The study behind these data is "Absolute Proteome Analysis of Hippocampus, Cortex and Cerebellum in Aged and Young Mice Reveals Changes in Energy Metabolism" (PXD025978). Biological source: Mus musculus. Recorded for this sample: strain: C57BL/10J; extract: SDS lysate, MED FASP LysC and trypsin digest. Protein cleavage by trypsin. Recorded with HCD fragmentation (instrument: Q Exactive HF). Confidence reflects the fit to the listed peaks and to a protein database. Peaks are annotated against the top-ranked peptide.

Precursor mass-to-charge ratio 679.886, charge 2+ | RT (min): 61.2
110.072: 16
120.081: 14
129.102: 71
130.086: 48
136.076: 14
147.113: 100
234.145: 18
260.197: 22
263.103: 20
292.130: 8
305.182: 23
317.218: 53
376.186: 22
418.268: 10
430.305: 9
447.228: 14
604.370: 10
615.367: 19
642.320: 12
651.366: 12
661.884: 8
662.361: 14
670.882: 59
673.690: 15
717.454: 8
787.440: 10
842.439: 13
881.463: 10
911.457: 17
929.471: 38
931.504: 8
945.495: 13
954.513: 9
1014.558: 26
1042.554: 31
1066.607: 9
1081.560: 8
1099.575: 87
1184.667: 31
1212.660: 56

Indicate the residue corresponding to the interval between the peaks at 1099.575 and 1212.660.
Gap of 113.085 observed, consistent with residue mass 113.084 for leucine or isoleucine (L/I).

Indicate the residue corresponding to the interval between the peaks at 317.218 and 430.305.
Taking the difference yields 113.087, in agreement with leucine or isoleucine (L/I), residue mass 113.084.

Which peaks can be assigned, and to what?
y1 +K: 147.113
y2 +L: 260.197
y3 +G: 317.218
y4 +I: 430.305
y6 +SS: 604.370
y7 +I: 717.454
y11²⁺: 615.367
b5: 642.320
b7 +IS: 842.439
b8 +S: 929.471
b9 +I: 1042.554
b10 +G: 1099.575
b11 +L: 1212.660
y1-H2O: 129.102
y1-NH3: 130.086
b8-H2O: 911.457
b10-H2O: 1081.560
a9: 1014.558
a11: 1184.667
prec-H2O²⁺: 670.882

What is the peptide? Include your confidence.
EQLRDISSIGLK (near certain, 99%)

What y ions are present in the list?
y1, y2, y3, y4, y6, y7 and y11.

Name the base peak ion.
What appears at m/z 147.113 is y1, namely the last residue (K), charge 1+.

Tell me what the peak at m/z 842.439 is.
The ion at m/z 842.439 is b7, corresponding to the first 7 residues (EQLRDIS), charge 1+.